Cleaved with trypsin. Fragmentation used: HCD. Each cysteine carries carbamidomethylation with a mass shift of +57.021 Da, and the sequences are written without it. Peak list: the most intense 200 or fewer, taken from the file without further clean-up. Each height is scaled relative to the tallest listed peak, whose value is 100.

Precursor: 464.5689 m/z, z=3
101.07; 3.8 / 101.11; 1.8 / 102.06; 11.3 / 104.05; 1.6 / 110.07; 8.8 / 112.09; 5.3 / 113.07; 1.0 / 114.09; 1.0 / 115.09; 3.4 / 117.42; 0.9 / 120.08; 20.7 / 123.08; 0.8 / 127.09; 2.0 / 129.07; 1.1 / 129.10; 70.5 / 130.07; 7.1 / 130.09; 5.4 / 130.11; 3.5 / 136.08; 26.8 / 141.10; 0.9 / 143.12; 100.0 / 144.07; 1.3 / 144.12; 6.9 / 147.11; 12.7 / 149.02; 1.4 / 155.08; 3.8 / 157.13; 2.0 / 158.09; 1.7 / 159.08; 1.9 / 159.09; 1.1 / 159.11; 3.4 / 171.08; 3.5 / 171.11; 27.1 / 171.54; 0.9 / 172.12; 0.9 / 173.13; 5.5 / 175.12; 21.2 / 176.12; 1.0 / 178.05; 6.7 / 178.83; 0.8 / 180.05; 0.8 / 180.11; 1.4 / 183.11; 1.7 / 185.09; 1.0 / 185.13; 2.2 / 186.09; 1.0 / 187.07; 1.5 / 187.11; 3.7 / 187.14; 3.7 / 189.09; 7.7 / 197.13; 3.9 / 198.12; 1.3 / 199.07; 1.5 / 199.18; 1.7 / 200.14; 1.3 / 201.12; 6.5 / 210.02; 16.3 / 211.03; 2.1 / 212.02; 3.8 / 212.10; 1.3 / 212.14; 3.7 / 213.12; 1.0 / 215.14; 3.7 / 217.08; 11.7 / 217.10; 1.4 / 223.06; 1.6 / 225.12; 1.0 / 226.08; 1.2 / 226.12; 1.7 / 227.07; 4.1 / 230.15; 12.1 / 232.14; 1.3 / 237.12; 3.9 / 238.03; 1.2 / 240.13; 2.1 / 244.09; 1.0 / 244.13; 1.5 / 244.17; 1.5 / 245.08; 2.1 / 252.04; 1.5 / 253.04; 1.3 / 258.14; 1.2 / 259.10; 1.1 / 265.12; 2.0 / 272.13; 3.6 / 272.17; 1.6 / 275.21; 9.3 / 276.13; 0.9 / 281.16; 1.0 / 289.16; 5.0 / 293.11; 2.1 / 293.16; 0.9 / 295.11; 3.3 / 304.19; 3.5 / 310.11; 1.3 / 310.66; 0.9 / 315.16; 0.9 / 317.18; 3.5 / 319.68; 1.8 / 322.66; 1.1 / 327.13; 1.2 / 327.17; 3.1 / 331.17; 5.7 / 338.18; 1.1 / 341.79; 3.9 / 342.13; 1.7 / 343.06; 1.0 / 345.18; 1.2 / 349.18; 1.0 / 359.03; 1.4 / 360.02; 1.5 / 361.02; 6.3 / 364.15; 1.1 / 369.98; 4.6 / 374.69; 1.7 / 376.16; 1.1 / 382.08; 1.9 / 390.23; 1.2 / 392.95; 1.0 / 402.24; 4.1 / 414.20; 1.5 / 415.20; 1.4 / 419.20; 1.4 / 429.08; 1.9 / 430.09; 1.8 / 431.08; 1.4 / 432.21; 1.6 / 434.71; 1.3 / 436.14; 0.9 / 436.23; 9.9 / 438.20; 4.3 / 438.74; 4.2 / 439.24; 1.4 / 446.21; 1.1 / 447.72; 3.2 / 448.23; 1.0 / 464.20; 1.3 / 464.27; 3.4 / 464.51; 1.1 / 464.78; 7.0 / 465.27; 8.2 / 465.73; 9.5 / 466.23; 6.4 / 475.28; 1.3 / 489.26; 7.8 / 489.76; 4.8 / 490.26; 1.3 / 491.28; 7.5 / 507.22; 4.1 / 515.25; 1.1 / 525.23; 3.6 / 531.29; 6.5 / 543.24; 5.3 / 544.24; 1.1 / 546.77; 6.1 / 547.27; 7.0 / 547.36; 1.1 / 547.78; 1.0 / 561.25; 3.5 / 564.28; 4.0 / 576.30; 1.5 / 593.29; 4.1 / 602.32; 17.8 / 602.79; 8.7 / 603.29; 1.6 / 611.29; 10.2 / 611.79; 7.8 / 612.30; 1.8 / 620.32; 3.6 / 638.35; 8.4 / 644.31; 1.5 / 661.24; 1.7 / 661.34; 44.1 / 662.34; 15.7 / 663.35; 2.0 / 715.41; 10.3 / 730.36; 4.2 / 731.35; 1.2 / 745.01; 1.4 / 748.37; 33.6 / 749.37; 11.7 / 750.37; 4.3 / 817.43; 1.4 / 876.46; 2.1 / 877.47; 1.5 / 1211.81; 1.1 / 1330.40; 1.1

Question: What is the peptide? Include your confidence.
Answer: GLEDTKSPQFNR [near certain, 99%]

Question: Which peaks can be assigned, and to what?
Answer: 175.12 y1, 289.16 y2, 436.23 y3, 564.28 y4, 661.34 y5, 331.17 y5^2, 748.37 y6, 374.69 y6^2, 876.46 y7, 438.74 y7^2, 489.26 y8^2, 546.77 y9^2, 611.29 y10^2, 171.11 b2, 731.35 b7, 158.09 y1-NH3, 272.13 y2-NH3, 419.20 y3-NH3, 644.31 y5-NH3, 730.36 y6-H2O, 143.12 a2, 185.09 internal SP, 189.09 internal DT-CO, 198.12 internal PQ-CO, 199.07 internal DT-H2O, 212.14 internal TK-H2O, 217.08 internal DT, 226.12 internal PQ, 227.07 internal ED-H2O, 230.15 internal TK, 245.08 internal ED, 276.13 internal QF, 317.18 internal TKS, 327.17 internal DTK-H2O, 345.18 internal DTK, 432.21 internal DTKS, 101.07 imm Q, 101.11 imm K, 102.06 imm E, 112.09 imm R-NH3, 120.08 imm F, 144.12 a2+i, 172.12 b2+i, 176.12 y1+i, 489.76 y8^2+i, 490.26 y8^2+2i, 547.27 y9^2+i, 611.79 y10^2+i, 612.30 y10^2+2i, 662.34 y5+i, 663.35 y5+2i, 749.37 y6+i, 877.47 y7+i

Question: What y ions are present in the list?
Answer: y1, y2, y3, y4, y5, y6, y7, y8, y9 and y10.

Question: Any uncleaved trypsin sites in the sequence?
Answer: Missed cleavage count: 1; located after K6.

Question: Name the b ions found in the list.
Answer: b2 and b7.